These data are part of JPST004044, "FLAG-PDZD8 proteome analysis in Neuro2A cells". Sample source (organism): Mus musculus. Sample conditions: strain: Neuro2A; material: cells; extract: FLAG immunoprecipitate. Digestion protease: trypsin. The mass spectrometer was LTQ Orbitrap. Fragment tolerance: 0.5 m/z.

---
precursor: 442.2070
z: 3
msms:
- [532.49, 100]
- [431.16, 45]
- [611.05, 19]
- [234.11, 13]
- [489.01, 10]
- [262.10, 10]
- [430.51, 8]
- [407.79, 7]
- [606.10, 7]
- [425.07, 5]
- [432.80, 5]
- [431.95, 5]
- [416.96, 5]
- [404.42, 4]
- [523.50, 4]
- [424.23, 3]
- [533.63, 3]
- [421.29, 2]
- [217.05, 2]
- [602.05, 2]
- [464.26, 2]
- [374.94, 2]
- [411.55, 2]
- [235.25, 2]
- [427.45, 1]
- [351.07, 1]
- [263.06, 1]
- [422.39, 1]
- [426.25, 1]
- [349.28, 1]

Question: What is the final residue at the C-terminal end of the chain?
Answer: R, that is, arginine.

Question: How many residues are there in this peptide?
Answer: 11 residues long.

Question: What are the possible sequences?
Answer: NFSDLRNGMDR
Estimated confidence: secure, 99%

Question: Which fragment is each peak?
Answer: 234.11: a2+; 262.10: b2+; 421.29: y3+; 424.23: b7++; 431.16: y7++; 464.26: b4+; 489.01: y8++; 532.49: y9++; 606.10: y10++